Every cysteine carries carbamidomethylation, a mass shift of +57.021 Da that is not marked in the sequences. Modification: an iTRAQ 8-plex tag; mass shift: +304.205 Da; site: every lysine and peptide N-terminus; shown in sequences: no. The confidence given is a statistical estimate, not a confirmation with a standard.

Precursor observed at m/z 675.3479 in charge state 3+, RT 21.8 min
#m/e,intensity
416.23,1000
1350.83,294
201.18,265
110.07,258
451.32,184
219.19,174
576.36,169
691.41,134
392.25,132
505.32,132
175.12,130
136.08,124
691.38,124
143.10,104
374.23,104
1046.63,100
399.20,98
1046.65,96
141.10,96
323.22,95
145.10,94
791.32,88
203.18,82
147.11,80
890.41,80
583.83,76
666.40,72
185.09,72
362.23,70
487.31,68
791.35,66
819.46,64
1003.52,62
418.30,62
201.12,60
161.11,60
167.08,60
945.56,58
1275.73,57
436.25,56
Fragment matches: 175.12 y1 | 416.23 y4 | 791.32 y7 | 890.41 y8 | 392.25 b1 | 505.32 b2 | 576.36 b3 | 691.38 b4 | 819.46 b5 | 399.20 y4-NH3 | 487.31 b2-H2O | 1003.52 b7-H2O
Shortlist:
1. SIADQTTLVEMDPGSR: 99%
PTMs: only the fixed ones
Matched intensity: 41%
Backbone bonds with an ion: 9 of 15
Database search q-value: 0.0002
Measured neutral mass: 2023.022 Da
Order not fixed by the main ion series: T6-L8, E10-D12, P13-S15

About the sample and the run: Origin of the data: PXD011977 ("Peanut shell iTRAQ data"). Source organism: Arachis hypogaea. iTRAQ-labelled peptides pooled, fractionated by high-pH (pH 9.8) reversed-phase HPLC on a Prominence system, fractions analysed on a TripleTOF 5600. Recorded for this sample: run type: fraction series; material: shell; extract: high-pH reversed-phase peptide fraction; itraq channels: mixed treatment conditions. Protease used: trypsin. MS instrument: TripleTOF 5600.